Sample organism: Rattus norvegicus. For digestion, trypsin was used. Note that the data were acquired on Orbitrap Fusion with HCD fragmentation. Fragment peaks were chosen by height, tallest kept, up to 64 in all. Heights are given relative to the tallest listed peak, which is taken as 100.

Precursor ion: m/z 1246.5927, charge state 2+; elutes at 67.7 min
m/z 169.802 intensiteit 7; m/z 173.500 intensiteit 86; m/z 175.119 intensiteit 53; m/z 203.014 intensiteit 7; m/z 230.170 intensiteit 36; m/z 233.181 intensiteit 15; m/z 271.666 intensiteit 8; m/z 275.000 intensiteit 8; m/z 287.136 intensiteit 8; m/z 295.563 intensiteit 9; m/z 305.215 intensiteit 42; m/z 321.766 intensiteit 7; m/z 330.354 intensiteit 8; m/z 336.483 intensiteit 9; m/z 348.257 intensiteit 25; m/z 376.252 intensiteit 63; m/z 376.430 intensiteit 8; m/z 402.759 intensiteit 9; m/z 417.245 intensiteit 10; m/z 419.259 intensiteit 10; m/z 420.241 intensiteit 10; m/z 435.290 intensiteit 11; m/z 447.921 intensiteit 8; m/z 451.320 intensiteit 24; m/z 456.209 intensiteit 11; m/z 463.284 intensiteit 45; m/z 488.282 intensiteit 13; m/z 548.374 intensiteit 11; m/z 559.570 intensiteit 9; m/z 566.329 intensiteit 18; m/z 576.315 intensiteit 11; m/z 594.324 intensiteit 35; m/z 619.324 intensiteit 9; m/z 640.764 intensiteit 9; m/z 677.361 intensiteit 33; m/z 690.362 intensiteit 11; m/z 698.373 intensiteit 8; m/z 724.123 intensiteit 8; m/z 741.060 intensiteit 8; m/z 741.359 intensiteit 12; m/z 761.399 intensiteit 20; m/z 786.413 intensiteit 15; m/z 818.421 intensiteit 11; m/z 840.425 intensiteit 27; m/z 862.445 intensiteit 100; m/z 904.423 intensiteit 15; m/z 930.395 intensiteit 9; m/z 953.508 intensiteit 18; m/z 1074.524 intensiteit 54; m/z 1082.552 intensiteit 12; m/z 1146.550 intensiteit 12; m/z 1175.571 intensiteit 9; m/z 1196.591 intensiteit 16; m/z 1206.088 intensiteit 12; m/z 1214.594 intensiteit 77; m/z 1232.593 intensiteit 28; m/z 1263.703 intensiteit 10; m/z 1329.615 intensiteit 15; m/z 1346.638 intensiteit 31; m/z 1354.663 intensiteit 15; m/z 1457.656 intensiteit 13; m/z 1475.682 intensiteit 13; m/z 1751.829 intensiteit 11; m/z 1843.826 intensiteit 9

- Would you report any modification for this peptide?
  Yes. Modification entry: a TMTpro tag on the N-terminus and oxidation on M4.

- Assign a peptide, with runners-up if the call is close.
  (tmtpro)-ASMM(ox)YLENGTPDTAAMALER (99%)

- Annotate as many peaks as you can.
  y1 at 175.12, y3 at 417.25, y4 at 488.28, y5 at 619.32, y6 at 690.36, y7 at 761.40, y8 at 862.45, y10 at 1074.52, y11 at 1175.57, y12 at 1232.59, y13 at 1346.64, y14 at 1475.68, y16 at 1751.83, b1 at 376.25, b2 at 463.28, b3 at 594.32, b4 at 741.36, b5 at 904.42, b7 at 1146.55, y2-NH3 at 287.14, y12-H2O at 1214.59, y13-NH3 at 1329.62, b3-H2O at 576.32, b4-CH4SO at 677.36, b5-CH4SO at 840.43, b6-CH4SO at 953.51, b7-CH4SO at 1082.55, b8-CH4SO at 1196.59, b10-CH4SO at 1354.66, a1 at 348.26, a2 at 435.29, a3 at 566.33, int(PDTAA) at 456.21, cleaved tag at 305.22

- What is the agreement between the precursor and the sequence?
  The deviation from the calculated m/z of 1246.5932 is -0.4 ppm.

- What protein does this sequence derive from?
  Gamma-soluble NSF attachment protein (Napg, A6IXL2), residues 101 to 120 (not unique: other genes encoding it, 1).

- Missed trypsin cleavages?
  Zero missed sites.

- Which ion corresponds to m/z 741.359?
  You are looking at b4 at m/z 741.359, which corresponds to the first 4 residues (ASMM), charge 1+.